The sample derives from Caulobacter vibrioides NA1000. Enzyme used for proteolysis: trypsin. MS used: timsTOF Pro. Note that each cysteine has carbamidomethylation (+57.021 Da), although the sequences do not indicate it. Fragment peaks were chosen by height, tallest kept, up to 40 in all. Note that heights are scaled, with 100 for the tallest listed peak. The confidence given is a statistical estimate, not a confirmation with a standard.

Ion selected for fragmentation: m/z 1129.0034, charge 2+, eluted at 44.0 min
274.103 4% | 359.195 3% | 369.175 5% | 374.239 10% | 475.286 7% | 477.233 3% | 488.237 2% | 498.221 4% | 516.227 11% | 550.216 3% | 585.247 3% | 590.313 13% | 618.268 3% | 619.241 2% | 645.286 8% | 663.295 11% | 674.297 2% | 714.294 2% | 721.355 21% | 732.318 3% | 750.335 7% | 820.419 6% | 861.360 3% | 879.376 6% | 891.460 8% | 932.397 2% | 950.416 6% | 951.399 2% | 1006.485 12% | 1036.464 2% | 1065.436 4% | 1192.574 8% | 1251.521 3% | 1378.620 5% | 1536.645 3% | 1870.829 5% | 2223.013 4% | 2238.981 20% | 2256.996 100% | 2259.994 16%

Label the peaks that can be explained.
y3 +NLK (374.24); y4 +T (475.29); y5 +D (590.31); y6 +M (721.36); y7 +V (820.42); y8 +A (891.46); y9 +D (1006.49); y10 +W (1192.57); y12 +AD (1378.62); y16 (1870.83); b3 +ADS (274.10); b5 +IE (516.23); b6 +F (663.30); b7 +S (750.34); b8 +E (879.38); b9 +A (950.42); b10 +D (1065.44); b11 +W (1251.52); b14 +DAV (1536.65); b4-H2O (369.18); b5-H2O (498.22); b6-H2O (645.29); b7-H2O (732.32); b8-H2O (861.36); b9-H2O (932.40); a5 (488.24); prec (2257.00); internal SIEF (477.23)

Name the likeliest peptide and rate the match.
ADSIEFSEADWDAVMDTNLK (confident)